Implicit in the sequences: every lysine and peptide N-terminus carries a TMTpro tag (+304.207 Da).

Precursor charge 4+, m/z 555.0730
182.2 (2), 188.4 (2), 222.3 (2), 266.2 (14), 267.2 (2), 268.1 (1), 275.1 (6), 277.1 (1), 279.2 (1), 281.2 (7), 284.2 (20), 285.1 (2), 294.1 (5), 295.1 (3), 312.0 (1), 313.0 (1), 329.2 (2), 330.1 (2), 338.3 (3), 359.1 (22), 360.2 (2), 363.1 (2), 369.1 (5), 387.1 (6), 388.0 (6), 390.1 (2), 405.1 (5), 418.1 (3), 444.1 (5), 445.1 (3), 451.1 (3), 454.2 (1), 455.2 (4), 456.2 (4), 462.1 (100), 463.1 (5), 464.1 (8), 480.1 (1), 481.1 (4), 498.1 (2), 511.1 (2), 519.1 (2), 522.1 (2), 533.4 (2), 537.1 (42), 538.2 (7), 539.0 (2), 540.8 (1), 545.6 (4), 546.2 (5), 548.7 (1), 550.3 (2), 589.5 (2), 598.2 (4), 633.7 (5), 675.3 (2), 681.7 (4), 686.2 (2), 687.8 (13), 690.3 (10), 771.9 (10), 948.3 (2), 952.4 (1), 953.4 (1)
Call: KEEAEALYHSK (90%)
Mods: only the fixed ones | Calculated mass: 2216.2623 Da | Precursor error: +0.3 ppm | Share of listed intensity explained: 6% | Backbone bonds with an ion: 2 of 10 | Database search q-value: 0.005 | Protein match: Keratin, type II cytoskeletal 2 epidermal (KRT2, P35908) | Residues: 364-374 | Protein's organism: Homo sapiens | Observed mass: 2216.263 Da
Fragment matches:
182.2 2 ?
188.4 2 ?
222.3 2 ?
266.2 14 ?
267.2 2 ?
268.1 1 ?
275.1 6 ?
277.1 1 ?
279.2 1 ?
281.2 7 ?
284.2 20 ?
285.1 2 ?
294.1 5 ?
295.1 3 ?
312.0 1 ?
313.0 1 ?
329.2 2 ?
330.1 2 ?
338.3 3 y3 2+
359.1 22 ?
360.2 2 ?
363.1 2 ?
369.1 5 ?
387.1 6 ?
388.0 6 ?
390.1 2 ?
405.1 5 ?
418.1 3 ?
444.1 5 ?
445.1 3 ?
451.1 3 ?
454.2 1 ?
455.2 4 ?
456.2 4 ?
462.1 100 ?
463.1 5 ?
464.1 8 ?
480.1 1 ?
481.1 4 ?
498.1 2 ?
511.1 2 ?
519.1 2 ?
522.1 2 ?
533.4 2 ?
537.1 42 ?
538.2 7 ?
539.0 2 ?
540.8 1 ?
545.6 4 ?
546.2 5 ?
548.7 1 ?
550.3 2 ?
589.5 2 ?
598.2 4 ?
633.7 5 ?
675.3 2 ?
681.7 4 ?
686.2 2 ?
687.8 13 ?
690.3 10 b7 2+
771.9 10 b8 2+
948.3 2 ?
952.4 1 ?
953.4 1 ?

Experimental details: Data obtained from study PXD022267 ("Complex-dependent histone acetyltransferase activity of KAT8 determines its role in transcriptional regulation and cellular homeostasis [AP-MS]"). Source species: Homo sapiens. Sample conditions: strain: THP-1; material: cells, anti-FLAG immunoprecipitate; treatment: anti-FLAG pull-down; mixed bait: parental, FLAG-KANSL2, FLAG-KANSL3, FLAG-KAT8. enzyme=trypsin. The spectra come from Orbitrap Fusion Lumos, and fragmentation was by CID. Fragments were measured at unit resolution, so match them within 0.5 m/z.